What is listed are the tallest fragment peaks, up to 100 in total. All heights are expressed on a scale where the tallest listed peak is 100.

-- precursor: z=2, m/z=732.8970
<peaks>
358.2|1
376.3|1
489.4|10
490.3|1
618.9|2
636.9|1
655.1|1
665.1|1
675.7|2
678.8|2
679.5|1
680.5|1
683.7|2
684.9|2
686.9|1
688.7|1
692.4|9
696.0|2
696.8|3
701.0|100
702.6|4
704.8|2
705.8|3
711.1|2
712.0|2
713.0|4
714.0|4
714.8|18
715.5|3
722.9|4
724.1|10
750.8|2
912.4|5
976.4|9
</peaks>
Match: [+229.1629]-QNM[+15.9949]QNDIK[+229.1629]
Confidence in the match: high, 95%
Other contenders: none in contention
Modifications: a TMT 6/10/11-plex tag on the N-terminus, oxidation on M3 and a TMT 6/10/11-plex tag on K8 | Theoretical neutral mass: 1463.7808 Da | Error: -0.9 ppm | Share of listed intensity explained: 14% | Taxon: Homo sapiens | Precursor neutral mass: 1463.779 Da | Stretches of unproven order: Q1-D6, I7-K8
Assigned peaks: {"y2": 489.4, "y2 iso1": 490.3, "prec-H2O++": 724.1, "b6": 976.4}

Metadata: Sampled organism(s): Homo sapiens. Protein digestion was performed with trypsin. Acquisition details: instrument Orbitrap Fusion Lumos, fragmentation CID. MS2 resolution: low (0.5 m/z tolerance).